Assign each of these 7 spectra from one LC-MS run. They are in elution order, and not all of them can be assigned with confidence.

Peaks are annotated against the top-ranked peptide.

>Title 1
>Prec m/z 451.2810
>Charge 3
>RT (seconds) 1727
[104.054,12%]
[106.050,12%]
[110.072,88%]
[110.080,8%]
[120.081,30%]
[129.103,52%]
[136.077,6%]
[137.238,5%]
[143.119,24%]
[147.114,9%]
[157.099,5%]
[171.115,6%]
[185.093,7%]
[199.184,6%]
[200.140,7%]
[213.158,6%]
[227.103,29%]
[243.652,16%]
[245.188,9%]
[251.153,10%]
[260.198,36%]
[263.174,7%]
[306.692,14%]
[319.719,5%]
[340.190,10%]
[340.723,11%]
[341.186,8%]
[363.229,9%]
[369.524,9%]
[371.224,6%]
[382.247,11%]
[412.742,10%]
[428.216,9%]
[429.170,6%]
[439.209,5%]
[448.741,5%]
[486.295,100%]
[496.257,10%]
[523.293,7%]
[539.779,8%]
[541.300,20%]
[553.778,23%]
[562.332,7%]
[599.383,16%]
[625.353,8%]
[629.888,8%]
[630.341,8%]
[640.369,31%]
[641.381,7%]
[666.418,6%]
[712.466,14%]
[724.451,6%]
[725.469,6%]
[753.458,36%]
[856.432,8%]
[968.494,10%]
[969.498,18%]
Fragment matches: 147.11 y(1) +K | 260.20 y(2) +I | 486.30 y(4) +PE | 243.65 y(4)^2 | 599.38 y(5) +L | 712.47 y(6) +L | 185.09 b(2) +SP | 428.22 b(4) +DK | 541.30 b(5) +I | 640.37 b(6) +V | 753.46 b(7) +L | 129.10 y(1)-H2O | 371.22 y(3)-H2O | 523.29 b(5)-H2O | 157.10 a(2) | 340.19 int LPE | 341.19 int PDK
Top candidate: SPDKIVLLPEIK
Estimated confidence: 99%
Also possible: none
Matched intensity: 44%
Bond coverage: 8 of 11
Observed mass: 1350.821 Da

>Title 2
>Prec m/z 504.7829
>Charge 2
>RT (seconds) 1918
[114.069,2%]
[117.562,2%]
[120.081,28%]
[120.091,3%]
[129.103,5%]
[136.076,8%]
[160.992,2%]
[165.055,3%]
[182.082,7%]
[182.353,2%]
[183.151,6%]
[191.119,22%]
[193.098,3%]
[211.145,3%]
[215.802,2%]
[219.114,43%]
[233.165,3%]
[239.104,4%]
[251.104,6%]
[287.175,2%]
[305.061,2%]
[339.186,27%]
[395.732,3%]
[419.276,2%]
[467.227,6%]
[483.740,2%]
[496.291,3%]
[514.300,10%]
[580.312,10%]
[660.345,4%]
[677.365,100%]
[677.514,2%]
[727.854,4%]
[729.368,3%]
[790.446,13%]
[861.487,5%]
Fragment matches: 182.08 y(1) +Y | 467.23 y(3) +ER | 580.31 y(4) +I | 677.37 y(5) +P | 339.19 y(5)^2 | 790.45 y(6) +L | 395.73 y(6)^2 | 861.49 y(7) +A | 219.11 b(2) +FA | 660.35 y(5)-NH3 | 191.12 a(2) | 183.15 int LP-CO | 211.15 int LP | 496.29 int PIER | 120.08 immonium F | 136.08 immonium Y
Top candidate: FALPIERY
Estimated confidence: 99%
Also possible: none
Matched intensity: 82%
Bond coverage: 6 of 7
Observed mass: 1007.551 Da

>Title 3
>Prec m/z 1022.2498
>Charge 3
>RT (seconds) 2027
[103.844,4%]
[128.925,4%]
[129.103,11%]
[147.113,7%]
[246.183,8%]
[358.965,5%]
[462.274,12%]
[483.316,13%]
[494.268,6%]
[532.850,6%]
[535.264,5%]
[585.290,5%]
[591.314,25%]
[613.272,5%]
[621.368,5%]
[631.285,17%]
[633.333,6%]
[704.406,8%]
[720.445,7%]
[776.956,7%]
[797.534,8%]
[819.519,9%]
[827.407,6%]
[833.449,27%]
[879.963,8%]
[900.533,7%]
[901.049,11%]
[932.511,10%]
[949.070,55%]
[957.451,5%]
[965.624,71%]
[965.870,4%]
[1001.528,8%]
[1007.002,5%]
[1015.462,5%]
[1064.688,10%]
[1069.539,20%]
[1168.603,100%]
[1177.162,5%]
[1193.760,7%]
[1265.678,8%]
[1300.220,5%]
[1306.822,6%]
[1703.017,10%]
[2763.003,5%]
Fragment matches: 147.11 y(1) +K | 246.18 y(2) +V | 797.53 y(7) | 965.62 y(9) +PA | 483.32 y(9)^2 | 1064.69 y(10) +V | 532.85 y(10)^2 | 1306.82 y(12) +IE | 1703.02 y(16) | 900.53 y(17)^2 +P | 949.07 y(18)^2 +P | 631.29 b(6) | 827.41 b(8) +PV | 1069.54 b(10) +EI | 535.26 b(10)^2 | 1168.60 b(11) +V | 1265.68 b(12) +P | 633.33 b(12)^2 | 879.96 b(17)^2 | 129.10 y(1)-H2O | 613.27 b(6)-H2O | 462.27 int PPPGL | 591.31 int PPPGLE
Top candidate: SVGYSHPVEIVPPPGLEIEVPAPNKIVVK
Estimated confidence: 90%
Also possible: none
Matched intensity: 73%
Bond coverage: 12 of 28
Observed mass: 3063.728 Da

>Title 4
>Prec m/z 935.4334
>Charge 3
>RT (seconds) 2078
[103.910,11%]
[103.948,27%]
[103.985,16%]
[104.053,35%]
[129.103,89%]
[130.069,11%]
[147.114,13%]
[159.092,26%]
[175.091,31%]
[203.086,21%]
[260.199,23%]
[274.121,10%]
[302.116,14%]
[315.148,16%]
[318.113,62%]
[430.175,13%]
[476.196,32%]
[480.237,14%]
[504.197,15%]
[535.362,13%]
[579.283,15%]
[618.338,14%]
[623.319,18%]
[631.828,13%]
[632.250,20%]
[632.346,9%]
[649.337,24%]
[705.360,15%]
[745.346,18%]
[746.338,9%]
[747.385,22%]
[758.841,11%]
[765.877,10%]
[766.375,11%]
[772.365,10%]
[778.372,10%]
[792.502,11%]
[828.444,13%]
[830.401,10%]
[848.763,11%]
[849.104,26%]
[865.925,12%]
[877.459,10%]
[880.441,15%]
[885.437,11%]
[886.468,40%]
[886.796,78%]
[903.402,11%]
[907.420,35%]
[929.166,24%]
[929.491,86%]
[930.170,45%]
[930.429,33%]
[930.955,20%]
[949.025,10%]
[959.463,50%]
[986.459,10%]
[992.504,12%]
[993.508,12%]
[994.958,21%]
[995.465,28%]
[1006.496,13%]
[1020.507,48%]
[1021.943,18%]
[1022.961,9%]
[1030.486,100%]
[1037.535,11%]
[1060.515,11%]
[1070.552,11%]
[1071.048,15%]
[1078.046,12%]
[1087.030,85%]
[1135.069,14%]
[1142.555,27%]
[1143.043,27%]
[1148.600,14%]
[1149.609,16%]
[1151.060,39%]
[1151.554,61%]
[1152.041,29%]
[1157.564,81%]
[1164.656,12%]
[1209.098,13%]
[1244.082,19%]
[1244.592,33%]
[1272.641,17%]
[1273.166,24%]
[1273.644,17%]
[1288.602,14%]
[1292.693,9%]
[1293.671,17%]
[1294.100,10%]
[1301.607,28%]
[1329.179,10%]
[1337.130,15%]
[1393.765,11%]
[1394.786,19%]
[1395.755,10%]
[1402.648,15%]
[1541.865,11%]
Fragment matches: 959.46 y(7) | 480.24 y(7)^2 | 1060.52 y(8) +T | 1157.56 y(9) +P | 579.28 y(9)^2 | 1288.60 y(10) +M | 765.88 y(12)^2 +KN | 830.40 y(13)^2 +E | 865.93 y(14)^2 +A | 930.43 y(15)^2 +E | 994.96 y(16)^2 +E | 1030.49 y(17)^2 +A | 1087.03 y(18)^2 +I | 1151.06 y(19)^2 +Q | 1301.61 y(21)^2 +DW | 1337.13 y(22)^2 +A | 203.09 b(2) +MA | 318.11 b(3) +D | 504.20 b(4) +W | 632.25 b(5) +Q | 745.35 b(6) +I | 1402.65 b(12) | 758.84 b(13)^2 +N | 1244.08 b(21)^2 | 772.37 y(5)-NH3 | 986.46 y(16)-NH3^2 | 1142.56 y(19)-NH3^2 | 175.09 a(2) | 476.20 a(4) | 430.18 int DWQ | 104.05 immonium M | 159.09 immonium W | 766.38 y(12)^2 M+1 | 995.47 y(16)^2 M+1 | 1151.55 y(19)^2 M+1 | 1244.59 b(21)^2 M+1
Top candidate: MADWQIAEEAEKNMPTP[Oxidation]GEWRE[Methyl]R
Estimated confidence: 65%
Also possible: MADWQIAEEAEKNMPTPGEW[Oxidation]RE[Methyl]R (25%)
Same sequence; the site is what is uncertain.
Observed mass: 2803.278 Da

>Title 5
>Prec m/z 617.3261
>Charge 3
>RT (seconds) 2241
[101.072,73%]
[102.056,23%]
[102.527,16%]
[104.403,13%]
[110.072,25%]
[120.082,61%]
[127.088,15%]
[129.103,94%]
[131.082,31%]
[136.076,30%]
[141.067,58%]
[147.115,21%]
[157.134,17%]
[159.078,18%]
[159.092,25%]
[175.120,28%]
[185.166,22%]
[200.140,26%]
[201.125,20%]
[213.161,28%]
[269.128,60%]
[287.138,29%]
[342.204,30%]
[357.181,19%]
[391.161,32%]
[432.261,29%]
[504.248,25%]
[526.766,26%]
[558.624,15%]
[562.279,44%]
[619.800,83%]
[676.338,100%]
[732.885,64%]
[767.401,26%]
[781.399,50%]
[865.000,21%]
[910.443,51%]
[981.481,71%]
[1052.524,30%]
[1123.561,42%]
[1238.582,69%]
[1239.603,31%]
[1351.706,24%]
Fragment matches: 175.12 y(1) +R | 432.26 y(3) +KD[Methyl] | 781.40 y(5) +YW | 910.44 y(6) +E | 981.48 y(7) +A | 1052.52 y(8) +A | 526.77 y(8)^2 | 1123.56 y(9) +A | 562.28 y(9)^2 | 1238.58 y(10) +D | 619.80 y(10)^2 | 676.34 y(11)^2 +L | 732.89 y(12)^2 +L | 159.08 b(2) +GT | 287.14 b(3) +Q | 141.07 b(2)-H2O | 269.13 b(3)-H2O | 131.08 a(2) | 185.17 int VL-CO | 213.16 int VL | 342.20 int LLD | 101.07 immonium Q | 102.06 immonium E | 136.08 immonium Y | 159.09 immonium W
Top candidate: GTQVLLDAAAEYWKD[Methyl]R
Estimated confidence: 75%
Also possible: GTQVLLDAAAEYWK[Methyl]DR (15%)
Same sequence; the site is what is uncertain.
Observed mass: 1848.956 Da

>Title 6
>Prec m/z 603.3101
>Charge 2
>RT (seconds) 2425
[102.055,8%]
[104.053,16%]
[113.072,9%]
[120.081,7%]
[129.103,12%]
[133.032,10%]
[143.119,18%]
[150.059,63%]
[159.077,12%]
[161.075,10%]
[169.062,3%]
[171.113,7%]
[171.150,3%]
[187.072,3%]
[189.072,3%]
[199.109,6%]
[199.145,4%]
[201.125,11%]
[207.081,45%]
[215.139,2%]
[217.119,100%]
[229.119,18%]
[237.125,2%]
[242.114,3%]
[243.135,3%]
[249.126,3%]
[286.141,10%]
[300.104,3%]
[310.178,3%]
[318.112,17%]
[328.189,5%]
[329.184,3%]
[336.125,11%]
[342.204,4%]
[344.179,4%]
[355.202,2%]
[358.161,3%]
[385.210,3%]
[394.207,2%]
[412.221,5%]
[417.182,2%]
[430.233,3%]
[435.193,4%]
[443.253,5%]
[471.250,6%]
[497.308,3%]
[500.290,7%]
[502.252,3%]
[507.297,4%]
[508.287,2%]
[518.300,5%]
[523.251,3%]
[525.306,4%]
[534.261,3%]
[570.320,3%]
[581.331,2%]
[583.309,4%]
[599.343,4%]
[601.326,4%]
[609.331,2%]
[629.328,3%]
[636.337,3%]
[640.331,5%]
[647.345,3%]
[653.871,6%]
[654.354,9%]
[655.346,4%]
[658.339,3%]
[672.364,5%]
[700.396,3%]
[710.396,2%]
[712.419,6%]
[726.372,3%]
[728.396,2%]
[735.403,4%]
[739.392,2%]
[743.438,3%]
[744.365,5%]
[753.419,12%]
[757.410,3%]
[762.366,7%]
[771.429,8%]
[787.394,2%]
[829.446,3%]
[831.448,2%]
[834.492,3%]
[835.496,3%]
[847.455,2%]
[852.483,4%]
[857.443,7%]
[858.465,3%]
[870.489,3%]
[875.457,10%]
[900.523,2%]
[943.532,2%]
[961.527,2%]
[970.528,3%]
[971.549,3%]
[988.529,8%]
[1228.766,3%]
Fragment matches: 150.06 y(1) +M | 207.08 y(2) +G | 336.13 y(3) +E | 435.19 y(4) +V | 534.26 y(5) +V | 171.11 b(2) +GI | 329.18 b(4) +GT | 430.23 b(5) +T | 672.36 b(7) +LE | 771.43 b(8) +V | 189.07 y(2)-H2O | 318.11 y(3)-H2O | 417.18 y(4)-H2O | 412.22 b(5)-H2O | 525.31 b(6)-H2O | 654.35 b(7)-H2O | 753.42 b(8)-H2O | 852.48 b(9)-H2O | 143.12 a(2) | 743.44 a(8) | 286.14 int VEG | 310.18 int EVV-H2O | 328.19 int EVV | 342.20 int LEV | 385.21 int VVEG | 443.25 int TLEV | 102.06 immonium E | 104.05 immonium M
Top candidate: GIGTTLEVVEGM
Estimated confidence: 99%
Also possible: none
Matched intensity: 41%
Bond coverage: 8 of 11
Observed mass: 1204.606 Da

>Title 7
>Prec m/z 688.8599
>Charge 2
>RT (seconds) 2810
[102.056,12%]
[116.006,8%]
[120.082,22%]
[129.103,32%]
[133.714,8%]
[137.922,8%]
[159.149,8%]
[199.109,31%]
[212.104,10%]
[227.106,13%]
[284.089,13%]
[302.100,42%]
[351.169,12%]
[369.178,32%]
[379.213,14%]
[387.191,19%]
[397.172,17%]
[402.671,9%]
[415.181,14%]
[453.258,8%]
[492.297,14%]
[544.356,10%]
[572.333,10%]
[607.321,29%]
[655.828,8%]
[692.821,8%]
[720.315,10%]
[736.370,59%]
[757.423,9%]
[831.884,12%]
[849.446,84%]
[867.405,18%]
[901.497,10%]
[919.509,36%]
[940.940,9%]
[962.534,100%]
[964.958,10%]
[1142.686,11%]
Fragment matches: 379.21 y(3) +FGR | 492.30 y(4) +I | 607.32 y(5) +D | 736.37 y(6) +E | 849.45 y(7) +L | 962.53 y(8) +L | 302.10 b(3) +EDG | 415.18 b(4) +I | 284.09 b(3)-H2O | 397.17 b(4)-H2O | 867.41 b(8)-H2O | 102.06 a(1) | 387.19 a(4) | 120.08 immonium F
Top candidate: EDGILLEDIFGR
Estimated confidence: 99%
Also possible: none
Matched intensity: 59%
Bond coverage: 7 of 11
Observed mass: 1375.705 Da

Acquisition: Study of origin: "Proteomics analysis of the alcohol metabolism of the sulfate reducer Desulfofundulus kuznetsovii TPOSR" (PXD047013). The biological source of the sample is Desulfofundulus sp. TPOSR. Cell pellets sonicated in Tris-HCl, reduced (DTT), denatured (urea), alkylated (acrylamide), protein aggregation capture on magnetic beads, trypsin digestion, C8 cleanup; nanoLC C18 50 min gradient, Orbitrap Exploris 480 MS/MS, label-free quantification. Sample details: strain: TPOSR (DSM 110707); genome: GCF_011393055.1; material: cells; treatment: methanol (20 mM) as electron donor; time: mid-exponential phase. Proteolysis was carried out with trypsin. MS2 spectra: HCD, acquired on Orbitrap Exploris 480.